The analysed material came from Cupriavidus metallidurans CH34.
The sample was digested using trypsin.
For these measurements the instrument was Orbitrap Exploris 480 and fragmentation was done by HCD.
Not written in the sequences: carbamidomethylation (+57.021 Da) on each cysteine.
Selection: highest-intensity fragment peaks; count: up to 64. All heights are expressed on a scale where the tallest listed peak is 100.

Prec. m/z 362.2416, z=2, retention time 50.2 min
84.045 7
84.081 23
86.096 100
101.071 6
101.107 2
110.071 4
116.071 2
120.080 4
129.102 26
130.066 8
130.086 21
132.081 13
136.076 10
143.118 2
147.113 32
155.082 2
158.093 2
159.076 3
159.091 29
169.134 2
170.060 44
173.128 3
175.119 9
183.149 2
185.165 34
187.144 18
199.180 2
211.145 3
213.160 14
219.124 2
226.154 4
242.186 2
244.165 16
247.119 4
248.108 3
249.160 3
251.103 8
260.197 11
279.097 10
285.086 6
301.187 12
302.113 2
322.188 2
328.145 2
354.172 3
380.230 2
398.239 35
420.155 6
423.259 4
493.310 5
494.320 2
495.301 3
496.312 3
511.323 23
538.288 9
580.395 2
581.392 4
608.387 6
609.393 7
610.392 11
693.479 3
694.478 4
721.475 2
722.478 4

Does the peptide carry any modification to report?
Negative.

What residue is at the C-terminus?
Lysine, symbol K.

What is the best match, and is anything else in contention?
1) LVLPGPK | almost certain

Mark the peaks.
84.081 [immonium K-NH3], 86.096 [immonium L/I], 101.107 [immonium K], 129.102 [y1-H2O], 130.086 [y1-NH3], 147.113 [y1], 155.082 [int(PG)], 183.149 [int(LP-CO)], 185.165 [a2], 211.145 [int(LP)], 213.160 [b2], 226.154 [y2-H2O], 244.165 [y2], 301.187 [y3], 380.230 [y4-H2O], 398.239 [y4], 511.323 [y5], 610.392 [y6]

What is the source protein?
Acyl-CoA synthetase (AMP-forming)/AMP-acid ligase II (Rmet_1863, Q1LM84), residues 243 to 249.